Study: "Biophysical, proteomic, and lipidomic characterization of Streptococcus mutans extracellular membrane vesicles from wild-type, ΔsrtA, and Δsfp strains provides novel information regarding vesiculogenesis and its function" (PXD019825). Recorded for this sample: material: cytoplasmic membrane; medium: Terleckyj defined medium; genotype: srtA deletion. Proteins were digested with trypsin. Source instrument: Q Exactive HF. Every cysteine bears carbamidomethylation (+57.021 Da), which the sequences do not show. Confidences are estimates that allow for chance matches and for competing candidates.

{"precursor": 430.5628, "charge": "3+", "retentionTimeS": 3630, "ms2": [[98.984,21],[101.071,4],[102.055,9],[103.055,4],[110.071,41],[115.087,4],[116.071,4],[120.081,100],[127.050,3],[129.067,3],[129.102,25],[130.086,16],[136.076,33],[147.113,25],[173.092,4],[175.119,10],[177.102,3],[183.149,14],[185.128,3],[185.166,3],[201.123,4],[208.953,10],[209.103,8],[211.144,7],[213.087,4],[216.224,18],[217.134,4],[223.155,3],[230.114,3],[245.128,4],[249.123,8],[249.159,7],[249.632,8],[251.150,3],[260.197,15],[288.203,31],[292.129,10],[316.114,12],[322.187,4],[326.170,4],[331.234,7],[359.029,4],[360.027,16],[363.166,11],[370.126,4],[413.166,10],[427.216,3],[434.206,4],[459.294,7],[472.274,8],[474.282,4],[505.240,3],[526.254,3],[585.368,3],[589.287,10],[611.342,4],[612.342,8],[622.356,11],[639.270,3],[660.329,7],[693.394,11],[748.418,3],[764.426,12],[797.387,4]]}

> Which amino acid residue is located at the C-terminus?
K, that is, lysine.

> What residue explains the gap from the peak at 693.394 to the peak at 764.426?
A residue mass of 71.037, that of alanine (A), matches the observed gap of 71.032.

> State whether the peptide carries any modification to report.
Nope.

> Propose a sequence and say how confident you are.
AEDPIAAYQAIK
Estimated confidence: 99%

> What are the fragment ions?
{"imm Y": 136.076, "y1": 147.113, "y1-H2O": 129.102, "y1-NH3": 130.086, "y2": 260.197, "y7": 764.426, "b3": 316.114, "y5": 622.356, "internal AYQ": 363.166, "y6": 693.394, "b4": 413.166, "imm E": 102.055, "y3": 331.234, "y4": 459.294, "a2": 173.092, "internal DPI": 326.170, "imm Q": 101.071, "internal AAYQ": 434.206, "b5": 526.254}

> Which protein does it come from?
Orotidine 5'-phosphate decarboxylase (pyrF, Q8DTV1), residues 214 to 225.

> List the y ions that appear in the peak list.
y1, y2, y3, y4, y5, y6 and y7.

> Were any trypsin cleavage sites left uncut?
None were missed.